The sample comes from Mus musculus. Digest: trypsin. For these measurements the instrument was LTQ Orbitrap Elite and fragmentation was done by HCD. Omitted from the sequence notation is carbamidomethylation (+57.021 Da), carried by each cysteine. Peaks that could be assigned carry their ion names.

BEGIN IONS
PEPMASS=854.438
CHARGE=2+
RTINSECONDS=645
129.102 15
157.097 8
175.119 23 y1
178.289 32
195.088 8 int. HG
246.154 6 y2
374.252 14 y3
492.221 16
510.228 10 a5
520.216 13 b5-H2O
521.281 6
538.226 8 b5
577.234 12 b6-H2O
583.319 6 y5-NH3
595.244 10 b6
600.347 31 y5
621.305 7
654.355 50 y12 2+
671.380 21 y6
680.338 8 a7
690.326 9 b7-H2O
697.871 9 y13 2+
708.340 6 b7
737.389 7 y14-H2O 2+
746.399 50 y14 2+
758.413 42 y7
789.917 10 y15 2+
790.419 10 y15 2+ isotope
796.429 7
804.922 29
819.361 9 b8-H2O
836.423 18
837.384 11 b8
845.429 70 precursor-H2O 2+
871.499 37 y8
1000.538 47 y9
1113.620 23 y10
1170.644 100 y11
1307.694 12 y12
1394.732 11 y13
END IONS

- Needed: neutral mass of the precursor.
  M = (m/z − 1.00728) × 2 = 1706.861 Da.

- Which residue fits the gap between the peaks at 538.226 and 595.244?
  Gap: 57.018 | Match: glycine (G) | Residue mass: 57.021

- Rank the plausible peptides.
  ESPSHGLELSAPEKAR
Chance of being right: 99%

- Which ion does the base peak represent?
  Peak m/z 1170.644 -> y11: the last 11 residues (GLELSAPEKAR), charge 1+.

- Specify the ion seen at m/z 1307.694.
  mz=1307.694; ion=y12; description=the last 12 residues (HGLELSAPEKAR), charge 1+

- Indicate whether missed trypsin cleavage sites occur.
  1, on the C-terminal side of K14.

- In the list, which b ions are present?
  b5, b6, b7 and b8.